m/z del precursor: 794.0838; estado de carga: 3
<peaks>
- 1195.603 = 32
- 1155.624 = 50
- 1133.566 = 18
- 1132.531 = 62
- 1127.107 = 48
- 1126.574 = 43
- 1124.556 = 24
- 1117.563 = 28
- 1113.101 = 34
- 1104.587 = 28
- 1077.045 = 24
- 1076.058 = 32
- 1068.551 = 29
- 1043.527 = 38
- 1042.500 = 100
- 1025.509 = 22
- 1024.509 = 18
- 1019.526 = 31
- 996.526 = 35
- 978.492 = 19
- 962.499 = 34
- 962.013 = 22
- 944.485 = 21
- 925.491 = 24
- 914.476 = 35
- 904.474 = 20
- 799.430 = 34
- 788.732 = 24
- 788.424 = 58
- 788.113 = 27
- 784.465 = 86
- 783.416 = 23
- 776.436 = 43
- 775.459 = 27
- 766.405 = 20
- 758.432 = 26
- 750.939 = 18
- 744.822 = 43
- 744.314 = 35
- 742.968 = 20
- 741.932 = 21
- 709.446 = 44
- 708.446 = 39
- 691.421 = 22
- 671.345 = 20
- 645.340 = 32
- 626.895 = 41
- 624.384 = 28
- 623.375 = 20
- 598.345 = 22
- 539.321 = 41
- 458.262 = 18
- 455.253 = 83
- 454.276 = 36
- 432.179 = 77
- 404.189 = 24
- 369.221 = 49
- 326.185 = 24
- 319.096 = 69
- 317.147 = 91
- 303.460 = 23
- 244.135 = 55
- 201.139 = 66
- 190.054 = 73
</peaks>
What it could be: {"KTIDDLEEKLAQAKEENVGLH": "99%"}
Mods: none
Elemental formula: C102H170N28O37
Theoretical neutral mass: 2379.2282 Da
Precursor error: +0.6 ppm
Explained intensity: 21%
Bond coverage: 13 of 20
Protein: Tropomyosin alpha-4 chain (TPM4, P67936)
Location: 215-235
Precursor neutral mass: 2379.230 Da
Assigned peaks:
* 326.185 = y3+
* 458.262 = b4+
* 783.416 = y14++
* 788.424 = parent-NH3+++
* 904.474 = y16++
* 925.491 = y8+
* 962.013 = y17++
* 978.492 = b17++
* 996.526 = y9+
* 1019.526 = y18++
* 1076.058 = y19++
* 1104.587 = b20-NH3++
* 1113.101 = b20++
* 1117.563 = y20-H2O++
* 1124.556 = y10+
* 1126.574 = y20++
* 1195.603 = y11+

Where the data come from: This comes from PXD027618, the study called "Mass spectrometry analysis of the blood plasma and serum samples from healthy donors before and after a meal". Organism: Homo sapiens. Healthy donors gave serum before a meal and 3, 5, 7 and 9 h after a meal to follow how microbiota-derived (non-human) peptides in the bloodstream change over time after food intake. Serum peptidomes were searched against a combined human and human-microbiota protein database. Sample details: material: blood serum; clinical group: healthy; extract: endogenous peptides (below 10 kDa ultrafiltrate, C18 desalted). No protease step here; the peptides were measured undigested. For these measurements the instrument was Q Exactive HF.